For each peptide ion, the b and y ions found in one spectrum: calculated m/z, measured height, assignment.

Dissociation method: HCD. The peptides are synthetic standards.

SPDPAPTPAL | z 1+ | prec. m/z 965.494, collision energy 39
185.092 16 b2
203.139 7 y2
300.119 38 b3
300.192 100 y3
397.172 13 b4
401.239 10 y4
468.209 14 b5
498.292 8 y5
569.329 2 y6
666.382 2 y7

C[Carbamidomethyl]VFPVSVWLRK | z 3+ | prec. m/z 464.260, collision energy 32
147.113 6 y1
260.106 45 b2
301.692 13 y4++
303.214 8 y2
351.227 6 y5++
394.742 8 y6++
407.175 35 b3
416.298 29 y3
444.277 8 y7++
492.803 87 y8++
504.228 15 b4
566.337 49 y9++
602.377 97 y4
603.296 5 b5
615.872 1 y10++
690.328 4 b6
701.446 29 y5
788.478 100 y6
887.546 33 y7
984.599 14 y8

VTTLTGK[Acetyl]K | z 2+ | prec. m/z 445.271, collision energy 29
147.113 23 y1
201.123 35 b2
294.689 1 y5++
302.171 2 b3
317.218 16 y2
374.240 33 y3
475.287 81 y4
588.372 42 y5
689.419 100 y6
790.467 46 y7

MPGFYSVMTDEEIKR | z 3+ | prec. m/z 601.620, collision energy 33
175.119 34 y1
208.653 3 y3++
229.101 10 b2
273.174 1 y4++
286.122 11 b3
303.214 14 y2
337.695 12 y5++
395.209 11 y6++
416.298 26 y3
433.190 7 b4
445.733 21 y7++
511.253 25 y8++
545.341 31 y4
560.787 13 y9++
596.254 7 b5
604.303 25 y10++
674.383 50 y5
683.286 11 b6
685.835 28 y11++
759.369 10 y12++
782.354 18 b7
787.880 27 y13++
789.410 59 y6
836.406 36 y14++
890.458 100 y7
1021.498 88 y8
1120.567 20 y9
1129.469 2 b10
1207.599 31 y10
1370.662 9 y11
1574.752 2 y13

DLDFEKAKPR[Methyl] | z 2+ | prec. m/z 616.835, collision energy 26
189.135 31 y1
229.118 11 b2
286.187 36 y2
344.145 51 b3
371.732 8 y6++
414.282 19 y3
445.266 92 y7++
485.319 48 y4
491.214 8 b4
502.780 90 y8++
559.322 100 y9++
613.414 66 y5
620.256 21 b5
742.457 44 y6
819.388 7 b7
889.525 10 y7
947.483 21 b8
1004.552 26 y8

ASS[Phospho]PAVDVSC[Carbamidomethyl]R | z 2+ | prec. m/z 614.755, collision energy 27
175.119 4 y1
335.150 4 y2
422.182 23 y3
452.221 100 y8++
521.250 19 y4
636.277 80 y5
735.345 42 y6
806.383 23 y7
903.435 51 y8

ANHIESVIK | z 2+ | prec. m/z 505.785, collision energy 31
147.113 71 y1
186.087 11 b2
260.197 38 y2
323.146 52 b3
359.265 3 y3
413.245 100 y7++
436.230 20 b4
446.297 17 y4
470.267 26 y8++
565.273 17 b5
575.340 40 y5
652.305 24 b6
688.424 62 y6
751.373 25 b7
825.483 25 y7
864.457 7 b8

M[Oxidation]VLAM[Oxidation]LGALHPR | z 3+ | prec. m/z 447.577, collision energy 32
175.119 21 y1
205.119 10 y3++
247.111 19 b2
261.661 7 y4++
272.172 67 y2
297.180 4 y5++
325.690 14 y6++
360.195 14 b3
382.232 14 y7++
409.231 50 y3
431.232 8 b4
455.750 18 y8++
491.269 16 y9++
522.315 38 y4
535.280 2 b10++
547.811 7 y10++
578.268 8 b5
593.352 30 y5
650.373 100 y6
763.457 53 y7
819.410 1 b8
910.493 6 y8
981.530 3 y9

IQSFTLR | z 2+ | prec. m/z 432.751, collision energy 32
175.119 26 y1
242.150 11 b2
288.203 6 y2
329.182 1 b3
389.251 10 y3
536.319 12 y4
623.351 100 y5
751.410 38 y6